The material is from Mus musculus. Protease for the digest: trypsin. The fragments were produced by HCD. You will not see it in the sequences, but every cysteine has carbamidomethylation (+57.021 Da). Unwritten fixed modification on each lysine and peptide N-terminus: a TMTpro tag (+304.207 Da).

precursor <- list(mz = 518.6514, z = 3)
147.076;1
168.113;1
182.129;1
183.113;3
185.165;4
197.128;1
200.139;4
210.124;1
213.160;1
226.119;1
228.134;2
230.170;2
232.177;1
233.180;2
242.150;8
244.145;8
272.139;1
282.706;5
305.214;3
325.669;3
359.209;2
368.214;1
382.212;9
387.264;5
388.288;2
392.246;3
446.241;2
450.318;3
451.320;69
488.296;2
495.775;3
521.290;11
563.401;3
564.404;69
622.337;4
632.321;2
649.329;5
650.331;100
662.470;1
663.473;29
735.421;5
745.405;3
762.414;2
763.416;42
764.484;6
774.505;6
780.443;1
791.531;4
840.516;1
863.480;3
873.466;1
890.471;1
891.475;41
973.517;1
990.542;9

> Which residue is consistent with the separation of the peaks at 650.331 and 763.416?
The residue matching the gap of 113.085 is leucine or isoleucine (L/I), residue mass 113.084.

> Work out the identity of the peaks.
mz,ion
650.331,b3
564.404,y2
451.320,y1
763.416,b4
891.475,b5
663.473,y3
521.290,b2
990.542,b6
242.150,int IQ
774.505,y4-NH3
735.421,a4
282.706,y2(2+)
185.165,int VI-CO
791.531,y4
622.337,a3
200.139,int QV-CO
392.246,b1
863.480,a5
745.405,b4-H2O
305.214,intact tag
228.134,int QV
632.321,b3-H2O
973.517,b6-NH3
213.160,int VI
873.466,b5-H2O

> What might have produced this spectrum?
1. SEEIQVIK 99%